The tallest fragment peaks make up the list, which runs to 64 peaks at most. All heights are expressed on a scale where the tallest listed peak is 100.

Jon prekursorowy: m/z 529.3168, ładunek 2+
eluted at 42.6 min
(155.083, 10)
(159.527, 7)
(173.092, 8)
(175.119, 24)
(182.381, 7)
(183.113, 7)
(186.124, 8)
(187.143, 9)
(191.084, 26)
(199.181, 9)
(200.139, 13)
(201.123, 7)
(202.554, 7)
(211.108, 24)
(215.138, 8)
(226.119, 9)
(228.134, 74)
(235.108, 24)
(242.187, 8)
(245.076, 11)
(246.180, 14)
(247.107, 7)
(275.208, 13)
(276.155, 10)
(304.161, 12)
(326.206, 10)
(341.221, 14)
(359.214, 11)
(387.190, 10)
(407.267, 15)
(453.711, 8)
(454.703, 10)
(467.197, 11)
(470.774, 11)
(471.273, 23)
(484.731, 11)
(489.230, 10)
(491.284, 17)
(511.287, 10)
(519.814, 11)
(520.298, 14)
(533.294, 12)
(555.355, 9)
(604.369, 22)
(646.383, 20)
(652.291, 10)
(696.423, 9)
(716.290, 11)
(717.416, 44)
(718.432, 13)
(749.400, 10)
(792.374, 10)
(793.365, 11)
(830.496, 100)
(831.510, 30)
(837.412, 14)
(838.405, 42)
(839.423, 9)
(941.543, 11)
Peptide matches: {"VQLALKEEK": 0.99}
Mods: none
Monoisotopic mass: 1056.6179 Da
Precursor error: +1.1 ppm
Explained intensity: 41%
Bond coverage: 5 of 8
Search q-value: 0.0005
Source protein: Quinolinate synthase (nadA, O67730)
Taxon: Aquifex aeolicus
Observed mass: 1056.619 Da
Stretches of unproven order: V1-Q2, K6-E7, E8-K9
Annotation: 276.155 y2, 533.294 y4, 646.383 y5, 717.416 y6, 359.214 y6^2+, 830.496 y7, 228.134 b2, 341.221 b3, 387.190 y3-H2O, 941.543 y8-NH3, 470.774 y8-H2O^2+, 471.273 y8-NH3^2+, 211.108 b2-NH3, 200.139 a2, 242.187 internal LK

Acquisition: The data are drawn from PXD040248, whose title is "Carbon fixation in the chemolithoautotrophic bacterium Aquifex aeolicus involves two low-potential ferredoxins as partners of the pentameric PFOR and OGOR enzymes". Origin (species): Aquifex aeolicus. Recorded for this sample: strain: VF5; material: cells; medium: SME mineral medium with thiosulfate under H2/CO2; time: late exponential phase; extract: total protein extract (5% SDS), S-Trap digestion. Enzyme: trypsin. Which instrument and fragmentation? Q Exactive and HCD.